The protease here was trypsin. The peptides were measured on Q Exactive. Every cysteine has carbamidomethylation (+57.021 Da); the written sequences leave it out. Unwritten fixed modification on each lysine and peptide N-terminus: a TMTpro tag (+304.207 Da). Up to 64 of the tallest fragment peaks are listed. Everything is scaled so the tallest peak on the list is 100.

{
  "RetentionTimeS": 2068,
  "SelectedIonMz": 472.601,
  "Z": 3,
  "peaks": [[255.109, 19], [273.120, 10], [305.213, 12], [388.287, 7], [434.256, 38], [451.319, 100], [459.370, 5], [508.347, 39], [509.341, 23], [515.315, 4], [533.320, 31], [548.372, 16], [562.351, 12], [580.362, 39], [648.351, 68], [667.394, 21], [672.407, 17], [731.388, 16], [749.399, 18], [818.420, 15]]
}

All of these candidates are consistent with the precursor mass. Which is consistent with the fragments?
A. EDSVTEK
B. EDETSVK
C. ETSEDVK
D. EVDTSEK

Choice D, EVDTSEK. Matching the b and y ions to the spectrum gives 3 for A, 2 for B, 2 for C and 7 for D.

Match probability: 99%
Matched peaks: y1 at 451.319; b3 at 648.351; y2 at 580.362; b1 at 434.256; b2 at 533.320; y3 at 667.394; b4 at 749.399; b4-H2O at 731.388; b5-H2O at 818.420; y2-H2O at 562.351; whole tag at 305.213; b2-H2O at 515.315